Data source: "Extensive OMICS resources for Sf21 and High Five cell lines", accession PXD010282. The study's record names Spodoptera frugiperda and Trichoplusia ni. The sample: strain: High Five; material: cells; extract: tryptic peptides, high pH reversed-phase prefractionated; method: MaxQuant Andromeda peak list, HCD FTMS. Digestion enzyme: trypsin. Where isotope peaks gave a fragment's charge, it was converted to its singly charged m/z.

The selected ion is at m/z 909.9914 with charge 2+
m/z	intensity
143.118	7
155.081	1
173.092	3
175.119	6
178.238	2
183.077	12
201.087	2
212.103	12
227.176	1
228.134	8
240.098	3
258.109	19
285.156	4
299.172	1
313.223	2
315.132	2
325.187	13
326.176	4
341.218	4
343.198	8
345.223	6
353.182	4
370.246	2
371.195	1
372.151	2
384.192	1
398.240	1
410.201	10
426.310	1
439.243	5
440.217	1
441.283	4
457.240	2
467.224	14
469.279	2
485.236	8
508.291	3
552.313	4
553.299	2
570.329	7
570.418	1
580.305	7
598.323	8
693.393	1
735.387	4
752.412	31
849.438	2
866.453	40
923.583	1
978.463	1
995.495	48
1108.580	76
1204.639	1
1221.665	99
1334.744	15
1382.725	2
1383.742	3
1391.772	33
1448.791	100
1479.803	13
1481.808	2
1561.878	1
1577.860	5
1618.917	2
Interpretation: EAGIGGIILENPFYGLR (secure)
Calculated monoisotopic mass: 1817.9676 Da
Precursor error: +0.4 ppm
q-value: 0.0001
Residues the ladder does not order: E1-A2, P12-F13, G15-L16
Fragment ions:
143.118	7	unknown
155.081	1	unknown
173.092	3	a2
175.119	6	y1
178.238	2	unknown
183.077	12	b2-H2O
201.087	2	b2
212.103	12	internal NP
227.176	1	internal II
228.134	8	internal GIG
240.098	3	b3-H2O
258.109	19	b3
285.156	4	internal GIGG
299.172	1	internal AGIG
313.223	2	unknown
315.132	2	unknown
325.187	13	unknown
326.176	4	unknown
341.218	4	internal IGGI
343.198	8	a4
345.223	6	y3
353.182	4	b4-H2O
370.246	2	unknown
371.195	1	b4
372.151	2	unknown
384.192	1	unknown
398.240	1	unknown
410.201	10	b5-H2O
426.310	1	unknown
439.243	5	unknown
440.217	1	unknown
441.283	4	unknown
457.240	2	a6
467.224	14	b6-H2O
469.279	2	unknown
485.236	8	b6
508.291	3	y4
552.313	4	unknown
553.299	2	unknown
570.329	7	a7
570.418	1	unknown
580.305	7	b7-H2O
598.323	8	b7
693.393	1	b8-H2O
735.387	4	y6-NH3
752.412	31	y6
849.438	2	unknown
866.453	40	y7
923.583	1	unknown
978.463	1	y8-NH3
995.495	48	y8
1108.580	76	y9
1204.639	1	y10-NH3
1221.665	99	y10
1334.744	15	y11
1382.725	2	unknown
1383.742	3	unknown
1391.772	33	y12
1448.791	100	y13
1479.803	13	unknown
1481.808	2	unknown
1561.878	1	y14
1577.860	5	unknown
1618.917	2	unknown